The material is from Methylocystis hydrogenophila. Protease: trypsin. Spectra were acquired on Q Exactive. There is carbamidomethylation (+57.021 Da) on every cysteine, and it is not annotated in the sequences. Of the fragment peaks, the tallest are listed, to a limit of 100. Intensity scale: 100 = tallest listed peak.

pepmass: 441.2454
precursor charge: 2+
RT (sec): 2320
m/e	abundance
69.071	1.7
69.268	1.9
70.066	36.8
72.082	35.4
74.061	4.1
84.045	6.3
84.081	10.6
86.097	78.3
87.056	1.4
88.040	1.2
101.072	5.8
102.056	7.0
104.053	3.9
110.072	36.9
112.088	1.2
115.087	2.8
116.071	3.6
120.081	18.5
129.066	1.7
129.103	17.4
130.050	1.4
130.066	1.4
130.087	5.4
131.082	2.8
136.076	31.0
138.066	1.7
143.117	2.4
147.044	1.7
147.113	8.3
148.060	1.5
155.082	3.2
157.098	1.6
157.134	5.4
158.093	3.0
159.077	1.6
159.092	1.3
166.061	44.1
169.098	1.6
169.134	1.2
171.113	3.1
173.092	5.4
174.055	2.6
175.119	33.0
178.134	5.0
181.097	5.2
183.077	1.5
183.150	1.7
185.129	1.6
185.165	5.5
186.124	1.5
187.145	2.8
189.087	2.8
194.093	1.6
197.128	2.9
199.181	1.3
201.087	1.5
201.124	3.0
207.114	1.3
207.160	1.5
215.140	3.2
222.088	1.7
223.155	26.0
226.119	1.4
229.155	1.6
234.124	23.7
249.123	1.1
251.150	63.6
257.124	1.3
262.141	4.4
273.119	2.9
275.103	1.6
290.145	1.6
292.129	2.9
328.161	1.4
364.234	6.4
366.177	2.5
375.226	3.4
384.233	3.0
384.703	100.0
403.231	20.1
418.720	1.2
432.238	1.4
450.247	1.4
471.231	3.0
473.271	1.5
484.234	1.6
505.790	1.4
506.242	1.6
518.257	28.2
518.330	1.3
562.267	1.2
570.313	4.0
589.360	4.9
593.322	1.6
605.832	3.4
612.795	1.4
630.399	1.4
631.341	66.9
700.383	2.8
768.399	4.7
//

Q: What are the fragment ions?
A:
| m/z | ion |
|---|---|
| 175.119 | y1 |
| 290.145 | y2 |
| 403.231 | y3 |
| 518.257 | y4 |
| 631.341 | y5 |
| 768.399 | y6 |
| 384.703 | y6²⁺ |
| 251.150 | b2 |
| 364.234 | b3 |
| 158.093 | y1-NH3 |
| 273.119 | y2-NH3 |
| 223.155 | a2 |
| 432.238 | precursor-H2O²⁺ |
| 366.177 | internal-HID |
| 86.097 | imm. L/I |
| 88.040 | imm. D |
| 110.072 | imm. H |
| 112.088 | imm. R-NH3 |

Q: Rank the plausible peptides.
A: {"IHIDIDR": "99%"}

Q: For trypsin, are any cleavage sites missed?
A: Zero missed sites.

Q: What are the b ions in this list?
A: b2 and b3.

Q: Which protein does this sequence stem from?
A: Acetolactate synthase (ilvI, A0A9W6GR68, Methylocystis echinoides), residues 302 to 308; the same sequence is also encoded elsewhere (other genes: 2).

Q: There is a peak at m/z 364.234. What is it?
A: m/z 364.234 = b3; the first 3 residues (IHI), charge 1+.